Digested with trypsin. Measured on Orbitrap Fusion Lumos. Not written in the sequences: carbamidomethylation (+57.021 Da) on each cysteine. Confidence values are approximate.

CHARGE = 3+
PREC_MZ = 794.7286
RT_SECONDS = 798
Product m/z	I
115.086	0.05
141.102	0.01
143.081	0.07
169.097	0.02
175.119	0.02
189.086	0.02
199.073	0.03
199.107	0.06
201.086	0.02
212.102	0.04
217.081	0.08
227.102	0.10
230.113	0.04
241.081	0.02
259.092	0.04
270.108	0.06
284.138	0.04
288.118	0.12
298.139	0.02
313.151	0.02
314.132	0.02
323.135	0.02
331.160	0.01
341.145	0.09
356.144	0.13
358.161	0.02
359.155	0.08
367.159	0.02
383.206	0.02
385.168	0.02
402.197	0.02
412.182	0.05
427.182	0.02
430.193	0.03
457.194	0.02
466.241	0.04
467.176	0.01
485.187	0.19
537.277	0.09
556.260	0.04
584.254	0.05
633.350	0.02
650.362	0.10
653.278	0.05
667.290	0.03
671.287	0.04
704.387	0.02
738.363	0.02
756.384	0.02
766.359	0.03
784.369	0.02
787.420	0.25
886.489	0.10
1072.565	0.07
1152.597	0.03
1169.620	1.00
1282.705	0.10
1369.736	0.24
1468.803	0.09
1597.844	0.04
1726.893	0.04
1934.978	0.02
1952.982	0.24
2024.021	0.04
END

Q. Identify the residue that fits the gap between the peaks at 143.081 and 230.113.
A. Observed difference: 87.032. Matching residue: serine (S). Residue mass: 87.032.

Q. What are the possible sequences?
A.
1. AASEAPEEEVSLPWVHLAYQR [near certain, 99%]

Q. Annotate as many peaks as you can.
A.
1169.620: y9
787.420: y6
1952.982: y16
1369.736: y11
485.187: internal PEEE
356.144: internal PEE
288.118: internal ASE
1282.705: y10
227.102: internal PE
886.489: y7
650.362: y5
1468.803: y12
341.145: b4-18
537.277: y4
217.081: internal SE
359.155: b4
143.081: b2
1072.565: y8
270.108: internal ASE-18
199.107: internal PE-28
584.254: internal PEEEV
115.086: a2
412.182: b5-18
671.287: internal PEEEVS
2024.021: y17
1726.893: y14
212.102: b3-18
1597.844: y13
230.113: b3
284.138: internal PW
259.092: internal EE
466.241: y3
1152.597: y9-17
430.193: b5
199.073: internal SE-18
241.081: internal EE-18
1934.978: y16-18
385.168: internal SEAP
175.119: y1
427.182: internal EAPE
189.086: internal SE-28
169.097: internal AP
298.139: internal EAP
402.197: a5
383.206: internal PWV
358.161: internal EEV
201.086: internal EA
633.350: internal PWVHL
704.387: internal PWVHLA
141.102: internal AP-28
331.160: a4

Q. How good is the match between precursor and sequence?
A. The deviation from the calculated m/z of 794.7290 is -0.5 ppm.